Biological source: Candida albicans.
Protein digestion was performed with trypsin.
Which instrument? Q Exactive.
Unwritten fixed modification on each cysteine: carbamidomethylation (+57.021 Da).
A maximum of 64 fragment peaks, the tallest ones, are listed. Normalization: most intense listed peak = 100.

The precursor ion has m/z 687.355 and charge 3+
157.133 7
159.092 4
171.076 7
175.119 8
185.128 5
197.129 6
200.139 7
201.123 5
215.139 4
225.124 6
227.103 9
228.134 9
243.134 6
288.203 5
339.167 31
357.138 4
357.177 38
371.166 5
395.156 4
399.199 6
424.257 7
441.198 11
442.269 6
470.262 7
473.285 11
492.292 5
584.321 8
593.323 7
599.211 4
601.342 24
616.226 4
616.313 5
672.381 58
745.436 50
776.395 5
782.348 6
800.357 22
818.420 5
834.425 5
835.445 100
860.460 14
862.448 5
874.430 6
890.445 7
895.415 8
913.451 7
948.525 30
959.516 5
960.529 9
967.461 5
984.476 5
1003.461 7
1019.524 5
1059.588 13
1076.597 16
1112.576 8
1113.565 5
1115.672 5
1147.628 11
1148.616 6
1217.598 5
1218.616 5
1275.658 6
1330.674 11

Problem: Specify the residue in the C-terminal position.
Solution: R = arginine.

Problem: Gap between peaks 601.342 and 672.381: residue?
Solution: Between the peaks lies a gap of 71.039, matching alanine (A), for which the residue mass is 71.037.

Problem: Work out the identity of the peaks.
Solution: 175.12 -> y1+ +R, 288.20 -> y2+ +I, 473.29 -> y4+ +NA, 601.34 -> y5+ +Q, 672.38 -> y6+ +A, 835.45 -> y7+ +Y, 948.53 -> y8+ +L, 1076.60 -> y9+ +Q, 1147.63 -> y10+ +A, 185.13 -> b2+ +AL, 800.36 -> b8+, 913.45 -> b9+ +I, 984.48 -> b10+ +A, 584.32 -> y5-NH3+, 818.42 -> y7-NH3+, 782.35 -> b8-H2O+, 895.42 -> b9-H2O+, 967.46 -> b10-NH3+, 157.13 -> a2+, 201.12 -> internal LS

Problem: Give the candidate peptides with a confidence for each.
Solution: ALSQGNNDIAQLYAQNAIR, very high

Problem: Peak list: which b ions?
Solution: b2, b8, b9 and b10.

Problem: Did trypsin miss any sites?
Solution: No missed sites.

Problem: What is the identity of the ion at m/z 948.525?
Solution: That's y8+ at m/z 948.525, in other words the last 8 residues (LYAQNAIR), charge 1+.